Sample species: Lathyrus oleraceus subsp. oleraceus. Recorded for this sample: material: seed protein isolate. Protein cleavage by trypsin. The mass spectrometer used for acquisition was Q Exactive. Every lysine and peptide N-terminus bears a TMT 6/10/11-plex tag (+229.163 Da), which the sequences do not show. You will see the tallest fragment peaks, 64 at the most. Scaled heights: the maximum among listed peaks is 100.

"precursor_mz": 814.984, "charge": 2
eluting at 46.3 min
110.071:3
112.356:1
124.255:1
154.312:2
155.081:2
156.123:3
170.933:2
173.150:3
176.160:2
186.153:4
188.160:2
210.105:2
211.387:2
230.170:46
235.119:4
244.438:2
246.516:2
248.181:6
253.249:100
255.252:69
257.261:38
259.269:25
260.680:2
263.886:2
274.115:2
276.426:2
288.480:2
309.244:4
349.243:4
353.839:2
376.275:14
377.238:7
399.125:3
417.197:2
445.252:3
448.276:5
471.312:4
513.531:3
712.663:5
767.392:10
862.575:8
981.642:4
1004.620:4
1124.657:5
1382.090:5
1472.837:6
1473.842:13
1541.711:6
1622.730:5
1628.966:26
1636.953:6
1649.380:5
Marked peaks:
- 230.170: intact tag
- 349.243: a1
- 376.275: y1
- 377.238: b1
- 448.276: b2
- 767.392: b5
- 862.575: y3
- 1124.657: b6
- 1628.966: prec
Possible peptides:
#1 FAGFDKEK: strong
PTMs: only the fixed ones | Theoretical neutral mass: 1627.9542 Da | Intensity explained: 25% | Cleavages seen: 5 of 7 | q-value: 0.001